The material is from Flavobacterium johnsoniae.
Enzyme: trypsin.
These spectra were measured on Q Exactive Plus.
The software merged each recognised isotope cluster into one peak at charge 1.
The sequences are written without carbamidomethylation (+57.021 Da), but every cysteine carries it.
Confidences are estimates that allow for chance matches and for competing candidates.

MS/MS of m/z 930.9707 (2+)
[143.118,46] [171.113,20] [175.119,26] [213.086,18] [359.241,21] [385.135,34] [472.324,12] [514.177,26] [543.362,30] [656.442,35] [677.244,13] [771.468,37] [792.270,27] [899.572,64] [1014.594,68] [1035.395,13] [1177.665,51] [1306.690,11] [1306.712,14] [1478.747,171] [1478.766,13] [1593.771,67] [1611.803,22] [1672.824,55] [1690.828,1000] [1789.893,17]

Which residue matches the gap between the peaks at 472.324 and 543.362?
Taking the difference yields 71.038, in agreement with alanine (A), residue mass 71.037.

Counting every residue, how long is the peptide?
It contains 17 residues.

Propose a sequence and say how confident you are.
AVPDGDEYDKDIALAIR (confident)

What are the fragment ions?
175.119 y1 +R; 359.241 y3 +AI; 472.324 y4 +L; 543.362 y5 +A; 656.442 y6 +I; 771.468 y7 +D; 899.572 y8 +K; 1014.594 y9 +D; 1177.665 y10 +Y; 1306.690 y11 +E; 1478.747 y13 +GD; 1593.771 y14 +D; 1690.828 y15 +P; 1789.893 y16 +V; 171.113 b2 +AV; 1672.824 y15-H2O; 143.118 a2; 213.086 internal-PD; 385.135 internal-PDGD; 514.177 internal-PDGDE; 677.244 internal-PDGDEY

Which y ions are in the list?
y1, y3, y4, y5, y6, y7, y8, y9, y10, y11, y13, y14, y15 and y16.

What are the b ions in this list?
b2.

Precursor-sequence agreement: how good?
By calculation the m/z is 930.9705, which means an error of +0.2 ppm.